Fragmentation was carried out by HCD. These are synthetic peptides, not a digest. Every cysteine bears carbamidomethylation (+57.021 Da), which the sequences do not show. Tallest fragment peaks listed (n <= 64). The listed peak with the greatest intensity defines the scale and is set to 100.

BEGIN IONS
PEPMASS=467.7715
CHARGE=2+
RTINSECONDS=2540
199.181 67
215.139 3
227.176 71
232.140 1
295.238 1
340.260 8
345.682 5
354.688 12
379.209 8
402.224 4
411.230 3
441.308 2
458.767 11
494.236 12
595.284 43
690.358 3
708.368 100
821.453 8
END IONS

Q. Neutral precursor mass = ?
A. 933.528 Da, found by subtracting 1.00728 from the m/z and multiplying the difference by 2.

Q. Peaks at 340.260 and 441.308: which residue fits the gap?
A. A difference of 101.048 is observed; it matches threonine (T), residue mass 101.048.

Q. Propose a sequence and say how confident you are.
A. LLLTDFGR
Estimated probability: 0.99

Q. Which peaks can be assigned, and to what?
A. {"199.18": "a2", "215.14": "internal-LT", "227.18": "b2", "232.14": "y2", "340.26": "b3", "345.68": "y6-H2O++", "354.69": "y6++", "379.21": "y3", "402.22": "y7-H2O++", "411.23": "y7++", "441.31": "b4", "458.77": "precursor-H2O++", "494.24": "y4", "595.28": "y5", "690.36": "y6-H2O", "708.37": "y6", "821.45": "y7"}

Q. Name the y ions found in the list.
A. y2, y3, y4, y5, y6 and y7.